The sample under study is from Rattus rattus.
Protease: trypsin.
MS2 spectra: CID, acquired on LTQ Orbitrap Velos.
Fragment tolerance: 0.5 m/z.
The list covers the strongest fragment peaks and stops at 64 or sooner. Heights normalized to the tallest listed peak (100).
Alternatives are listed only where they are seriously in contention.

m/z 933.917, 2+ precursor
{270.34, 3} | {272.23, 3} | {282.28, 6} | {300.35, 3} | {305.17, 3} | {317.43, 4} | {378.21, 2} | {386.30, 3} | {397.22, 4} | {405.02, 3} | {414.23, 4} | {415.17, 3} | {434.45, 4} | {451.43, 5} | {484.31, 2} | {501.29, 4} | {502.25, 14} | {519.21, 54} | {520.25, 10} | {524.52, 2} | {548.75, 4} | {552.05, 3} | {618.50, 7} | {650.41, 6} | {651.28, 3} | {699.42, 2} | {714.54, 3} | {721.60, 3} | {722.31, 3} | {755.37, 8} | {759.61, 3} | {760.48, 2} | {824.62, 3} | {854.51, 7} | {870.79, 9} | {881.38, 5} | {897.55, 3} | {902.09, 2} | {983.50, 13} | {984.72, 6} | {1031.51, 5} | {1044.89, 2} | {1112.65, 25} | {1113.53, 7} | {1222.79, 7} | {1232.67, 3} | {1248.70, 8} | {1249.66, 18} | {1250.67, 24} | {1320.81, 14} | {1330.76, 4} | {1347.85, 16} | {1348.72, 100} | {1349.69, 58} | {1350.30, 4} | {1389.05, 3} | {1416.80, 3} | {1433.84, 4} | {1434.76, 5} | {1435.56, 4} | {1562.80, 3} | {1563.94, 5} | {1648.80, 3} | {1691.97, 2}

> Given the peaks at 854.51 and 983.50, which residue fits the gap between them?
They sit 128.99 apart, and that matches glutamate (E) (residue mass 129.04).

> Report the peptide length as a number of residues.
The peptide has 14 residues.

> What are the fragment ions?
m/z 378.21: y7^2
m/z 434.45: b1
m/z 501.29: y5-H2O
m/z 502.25: y5-NH3
m/z 519.21: y5
m/z 520.25: y5 M+1
m/z 618.50: y6
m/z 650.41: b3
m/z 651.28: b3 M+1
m/z 755.37: y7
m/z 854.51: b5
m/z 983.50: b6
m/z 1112.65: b7
m/z 1113.53: b7 M+1
m/z 1249.66: b8
m/z 1320.81: a9
m/z 1330.76: b9-H2O
m/z 1348.72: b9
m/z 1349.69: b9 M+1

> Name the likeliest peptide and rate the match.
1. (+304.21)-ESEGFEEHVPSDNS | 99%

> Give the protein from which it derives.
Protein yippee-like (Ypel5, A6HA10, Rattus norvegicus), residues 108 to 121.

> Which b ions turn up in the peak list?
b1, b3, b5, b6, b7, b8 and b9.

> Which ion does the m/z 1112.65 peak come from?
m/z: 1112.65 | Ion: b7 | Description: the first 7 residues (ESEGFEE), charge 1+